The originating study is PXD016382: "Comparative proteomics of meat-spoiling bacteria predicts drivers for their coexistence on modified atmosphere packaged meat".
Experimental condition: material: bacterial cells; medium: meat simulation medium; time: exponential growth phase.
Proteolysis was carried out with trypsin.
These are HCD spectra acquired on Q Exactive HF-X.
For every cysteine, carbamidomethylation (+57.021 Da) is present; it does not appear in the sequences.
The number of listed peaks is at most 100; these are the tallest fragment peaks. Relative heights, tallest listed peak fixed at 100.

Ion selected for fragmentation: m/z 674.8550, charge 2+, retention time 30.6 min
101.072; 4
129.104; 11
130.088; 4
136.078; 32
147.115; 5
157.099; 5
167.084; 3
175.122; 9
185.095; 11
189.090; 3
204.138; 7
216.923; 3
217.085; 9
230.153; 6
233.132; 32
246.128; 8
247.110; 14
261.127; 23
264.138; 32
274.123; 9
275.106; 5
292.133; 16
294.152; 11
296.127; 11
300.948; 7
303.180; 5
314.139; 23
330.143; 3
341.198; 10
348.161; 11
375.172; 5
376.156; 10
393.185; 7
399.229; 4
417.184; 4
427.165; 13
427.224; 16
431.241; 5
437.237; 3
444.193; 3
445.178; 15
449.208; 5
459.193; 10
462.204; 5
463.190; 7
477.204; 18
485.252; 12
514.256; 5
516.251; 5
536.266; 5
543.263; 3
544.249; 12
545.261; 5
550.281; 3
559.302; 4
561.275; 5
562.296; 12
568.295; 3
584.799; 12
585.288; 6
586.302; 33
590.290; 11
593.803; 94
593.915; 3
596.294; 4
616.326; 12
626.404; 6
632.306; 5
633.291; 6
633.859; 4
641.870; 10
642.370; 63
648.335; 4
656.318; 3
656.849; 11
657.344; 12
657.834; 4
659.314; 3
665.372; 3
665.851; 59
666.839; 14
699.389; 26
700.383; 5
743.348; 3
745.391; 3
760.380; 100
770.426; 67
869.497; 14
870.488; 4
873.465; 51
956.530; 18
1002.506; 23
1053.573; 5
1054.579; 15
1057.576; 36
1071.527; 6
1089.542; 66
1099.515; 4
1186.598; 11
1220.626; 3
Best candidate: QYTSVAITGSHGK
Assignment confidence: almost certain, 99%
Mass error: +12.7 ppm
Explained intensity: 33%
Backbone bonds with an ion: 10 of 12
Protein's organism: Carnobacterium divergens
Precursor neutral mass: 1347.695 Da
Order taken from the database: Q1-Y2, G9-S10
Identified fragments: 147.115: y1; 204.138: y2; 341.198: y3; 485.252: y5; 586.302: y6; 699.389: y7; 770.426: y8; 869.497: y9; 956.530: y10; 1057.576: y11; 292.133: b2; 393.185: b3; 129.104: y1-H2O; 130.088: y1-NH3; 568.295: y6-H2O; 274.123: b2-H2O; 275.106: b2-NH3; 375.172: b3-H2O; 376.156: b3-NH3; 462.204: b4-H2O; 463.190: b4-NH3; 561.275: b5-H2O; 632.306: b6-H2O; 633.291: b6-NH3; 745.391: b7-H2O; 101.072: a1; 264.138: a2; 665.851: precursor-H2O++; 136.078: Imm-Y